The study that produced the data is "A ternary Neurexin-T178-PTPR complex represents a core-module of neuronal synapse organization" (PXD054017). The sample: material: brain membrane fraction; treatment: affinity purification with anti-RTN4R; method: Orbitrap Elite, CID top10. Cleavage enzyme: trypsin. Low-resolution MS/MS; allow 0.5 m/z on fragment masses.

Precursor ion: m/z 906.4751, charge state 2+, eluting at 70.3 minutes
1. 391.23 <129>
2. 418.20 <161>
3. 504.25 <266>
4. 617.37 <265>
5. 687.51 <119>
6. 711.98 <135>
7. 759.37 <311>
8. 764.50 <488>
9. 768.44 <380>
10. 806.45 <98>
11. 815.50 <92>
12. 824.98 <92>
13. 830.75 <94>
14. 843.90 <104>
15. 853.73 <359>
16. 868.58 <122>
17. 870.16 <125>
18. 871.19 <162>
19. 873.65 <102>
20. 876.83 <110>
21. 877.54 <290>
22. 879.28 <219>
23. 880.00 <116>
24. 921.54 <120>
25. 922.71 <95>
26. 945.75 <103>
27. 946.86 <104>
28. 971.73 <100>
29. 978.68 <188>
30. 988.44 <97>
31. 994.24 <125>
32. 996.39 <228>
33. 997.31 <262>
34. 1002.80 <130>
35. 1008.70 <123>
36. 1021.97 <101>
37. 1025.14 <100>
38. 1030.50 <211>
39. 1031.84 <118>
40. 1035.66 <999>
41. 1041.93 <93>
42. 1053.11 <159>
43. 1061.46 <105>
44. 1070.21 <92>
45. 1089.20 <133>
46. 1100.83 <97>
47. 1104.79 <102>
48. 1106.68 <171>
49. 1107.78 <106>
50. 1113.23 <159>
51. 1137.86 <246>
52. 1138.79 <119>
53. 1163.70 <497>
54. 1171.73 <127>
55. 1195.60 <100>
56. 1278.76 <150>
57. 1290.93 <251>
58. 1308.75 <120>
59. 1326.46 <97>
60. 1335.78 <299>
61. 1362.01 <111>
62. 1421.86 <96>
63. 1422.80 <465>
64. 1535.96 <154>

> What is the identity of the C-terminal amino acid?
Residue: lysine (K).

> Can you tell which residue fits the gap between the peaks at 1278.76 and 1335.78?
The step is 57.02; glycine (G) has residue mass 57.02 and matches it.

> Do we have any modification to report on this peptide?
No modifications to list.

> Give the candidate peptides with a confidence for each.
YILSGDGAGTLFIIDEK
How sure: 0.99
Next best: none

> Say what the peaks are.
{"391.23": "y3", "504.25": "y4", "617.37": "y5", "711.98": "y14++", "759.37": "b8-H2O or y15-H2O++", "764.50": "y6", "768.44": "y15++", "806.45": "a9", "824.98": "y16++", "877.54": "y7", "978.68": "y8", "1030.50": "b11-H2O", "1035.66": "y9", "1106.68": "y10", "1107.78": "y10 isotope", "1163.70": "y11", "1195.60": "b12", "1278.76": "y12", "1308.75": "b13", "1335.78": "y13", "1421.86": "b14", "1422.80": "y14", "1535.96": "y15"}

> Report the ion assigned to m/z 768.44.
The signal at m/z 768.44 corresponds to y15++, namely the last 15 residues (LSGDGAGTLFIIDEK), charge 2+.

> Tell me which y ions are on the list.
y3, y4, y5, y6, y7, y8, y9, y10, y11, y12, y13, y14, y15 and y16.

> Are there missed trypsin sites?
None.

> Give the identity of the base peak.
The annotation at m/z 1035.66 is y9, which stands for the last 9 residues (GTLFIIDEK), charge 1+.